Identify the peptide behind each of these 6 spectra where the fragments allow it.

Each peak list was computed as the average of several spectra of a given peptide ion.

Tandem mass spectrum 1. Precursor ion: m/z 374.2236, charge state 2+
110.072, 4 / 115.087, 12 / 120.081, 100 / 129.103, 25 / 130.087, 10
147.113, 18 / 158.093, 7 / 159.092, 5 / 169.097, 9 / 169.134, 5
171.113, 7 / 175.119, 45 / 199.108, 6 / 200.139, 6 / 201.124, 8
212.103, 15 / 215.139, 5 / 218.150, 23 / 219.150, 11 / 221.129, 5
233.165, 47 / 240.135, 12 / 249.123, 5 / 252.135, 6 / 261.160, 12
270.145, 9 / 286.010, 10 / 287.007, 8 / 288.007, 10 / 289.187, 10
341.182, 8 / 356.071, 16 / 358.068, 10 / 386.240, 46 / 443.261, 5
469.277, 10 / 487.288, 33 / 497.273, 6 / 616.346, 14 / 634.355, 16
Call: LFTPAAK
Confidence: high, 99%
Assignments: imm. F (120.081), y_1-H2O (129.103), y_1-NH3 (130.087), y_1 (147.113), int. PA (169.097), int. TP-CO (171.113), int. TP (199.108), y_2-H2O (200.139), y_2-NH3 (201.124), y_2 (218.150), int. FT-CO (221.129), a_2 (233.165), int. PAA (240.135), int. FT (249.123), int. TPA-H2O (252.135), b_2 (261.160), int. TPA (270.145), y_3 (289.187), int. TPAA (341.182), y_4 (386.240), y_5-H2O (469.277), y_5 (487.288), y_6-H2O (616.346), y_6 (634.355)

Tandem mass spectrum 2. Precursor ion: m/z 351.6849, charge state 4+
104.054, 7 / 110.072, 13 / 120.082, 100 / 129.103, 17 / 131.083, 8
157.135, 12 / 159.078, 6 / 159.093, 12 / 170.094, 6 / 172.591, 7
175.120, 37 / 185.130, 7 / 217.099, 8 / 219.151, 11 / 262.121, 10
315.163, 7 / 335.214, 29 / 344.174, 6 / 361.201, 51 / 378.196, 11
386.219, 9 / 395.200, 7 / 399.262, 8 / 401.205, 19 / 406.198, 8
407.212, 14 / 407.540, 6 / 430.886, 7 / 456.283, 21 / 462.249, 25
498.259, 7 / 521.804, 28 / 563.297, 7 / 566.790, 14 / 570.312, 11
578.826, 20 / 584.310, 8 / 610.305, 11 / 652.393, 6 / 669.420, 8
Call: LASHREFTTWR
Confidence: high, 99%
Assignments: imm. H (110.072), imm. F (120.082), int. AS-CO (131.083), a_2 (157.135), int. AS (159.078), imm. W (159.093), y_2-NH3 2+ (172.591), y_1 (175.120), b_2 (185.130), y_2-NH3 (344.174), y_2 (361.201), y_8 3+ (378.196), y_10 3+ (430.886), y_3 (462.249), y_7 2+ (498.259), y_4 (563.297), y_8 2+ (566.790), y_9 2+ (610.305)

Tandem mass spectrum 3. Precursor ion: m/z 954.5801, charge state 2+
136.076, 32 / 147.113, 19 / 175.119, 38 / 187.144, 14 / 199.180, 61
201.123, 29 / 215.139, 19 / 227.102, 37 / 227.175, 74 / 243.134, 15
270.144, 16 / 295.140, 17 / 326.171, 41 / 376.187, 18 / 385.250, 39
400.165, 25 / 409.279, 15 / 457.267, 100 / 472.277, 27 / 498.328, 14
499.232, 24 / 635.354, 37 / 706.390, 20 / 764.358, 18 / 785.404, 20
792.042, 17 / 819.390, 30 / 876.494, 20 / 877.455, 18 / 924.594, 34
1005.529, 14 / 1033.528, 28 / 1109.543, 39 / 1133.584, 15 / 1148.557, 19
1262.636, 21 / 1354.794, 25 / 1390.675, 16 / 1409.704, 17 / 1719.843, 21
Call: KIQALTESLPVEVLLVR
Confidence: low, 60%
Other candidates: anything else, low, 40%
Assignments: y_1 (175.119), y_8 (924.594), y_12 (1354.794)

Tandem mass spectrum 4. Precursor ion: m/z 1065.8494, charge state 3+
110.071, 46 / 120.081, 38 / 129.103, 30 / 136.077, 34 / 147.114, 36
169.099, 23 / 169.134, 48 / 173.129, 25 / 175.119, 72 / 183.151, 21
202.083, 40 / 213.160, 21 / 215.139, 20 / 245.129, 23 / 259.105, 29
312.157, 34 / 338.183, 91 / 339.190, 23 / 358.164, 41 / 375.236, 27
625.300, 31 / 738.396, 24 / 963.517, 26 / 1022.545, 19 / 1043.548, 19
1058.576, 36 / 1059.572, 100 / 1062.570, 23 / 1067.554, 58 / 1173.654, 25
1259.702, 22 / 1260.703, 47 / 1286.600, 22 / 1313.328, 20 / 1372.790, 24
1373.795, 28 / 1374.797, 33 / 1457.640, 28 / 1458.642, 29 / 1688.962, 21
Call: LEDLPVPTIAAVN[Deamidated]GYALGGGC[Carbamidomethyl]EC[Carbamidomethyl]VLATDYR
Confidence: low, 60%
Other candidates: anything else, low, 40%
Assignments: imm. Y (136.077), y_1 (175.119), a_2 (215.139), y_2 (338.183), y_2 M+1 (339.190), b_3 (358.164), y_5 (625.300), y_6 (738.396), y_10 (1286.600), b_14-H2O (1373.795), b_14-H2O M+1 (1374.797), y_13 (1457.640), y_13 M+1 (1458.642)

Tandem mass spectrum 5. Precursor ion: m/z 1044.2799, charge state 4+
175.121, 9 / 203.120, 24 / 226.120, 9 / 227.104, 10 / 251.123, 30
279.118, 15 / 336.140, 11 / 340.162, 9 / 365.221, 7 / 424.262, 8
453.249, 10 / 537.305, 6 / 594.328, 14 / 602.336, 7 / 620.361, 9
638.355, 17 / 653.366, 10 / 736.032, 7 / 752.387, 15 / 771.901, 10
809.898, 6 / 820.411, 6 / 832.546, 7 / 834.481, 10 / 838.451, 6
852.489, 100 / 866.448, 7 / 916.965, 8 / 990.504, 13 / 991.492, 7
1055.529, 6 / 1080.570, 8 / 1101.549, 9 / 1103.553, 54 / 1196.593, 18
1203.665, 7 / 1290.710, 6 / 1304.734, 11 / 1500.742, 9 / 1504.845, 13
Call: KLTPEQAEQIKTLLQYSPSSTN[Deamidated]SQPWHFIVASTEEGK
Confidence: low, 60%
Other candidates: ITPKPTHM[Oxidation]IGGYAHLAYGFNYYGTVGSNRDEFVVVRK, very low, 10%; anything else, very low, 30%
Different peptides fit this precursor.
Assignments, assuming the first: y_8 (820.411), b_15-H2O 2+ (852.489), y_10 (1080.570), y_13 (1500.742)

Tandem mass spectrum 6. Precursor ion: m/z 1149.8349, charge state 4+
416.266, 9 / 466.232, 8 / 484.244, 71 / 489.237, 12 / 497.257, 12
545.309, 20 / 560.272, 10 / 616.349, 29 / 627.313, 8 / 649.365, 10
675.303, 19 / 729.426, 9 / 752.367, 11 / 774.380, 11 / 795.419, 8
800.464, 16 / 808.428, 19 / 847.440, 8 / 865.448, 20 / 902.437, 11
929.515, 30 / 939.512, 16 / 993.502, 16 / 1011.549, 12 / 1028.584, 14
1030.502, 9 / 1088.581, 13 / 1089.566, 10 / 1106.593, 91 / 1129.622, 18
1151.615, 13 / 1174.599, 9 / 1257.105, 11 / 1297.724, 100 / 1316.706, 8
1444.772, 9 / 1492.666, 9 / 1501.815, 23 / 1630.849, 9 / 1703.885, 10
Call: KIAPASMEVNALPSIADIPLYDADVQQEDGFPATVEALAEQIR
Confidence: fairly high, 90%
Assignments: y_3 (416.266), int. PSIAD (484.244), int. PLYD (489.237), y_4 (545.309), int. PLYDA (560.272), y_5 (616.349), y_12 2+ (649.365), int. PLYDAD (675.303), y_6 (729.426), y_7 (800.464), y_8 (929.515), y_9-NH3 (1011.549), y_9 (1028.584), y_10 (1129.622), y_12 (1297.724), y_14 (1501.815)

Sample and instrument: This one is from Escherichia coli. Fragmentation was done with HCD.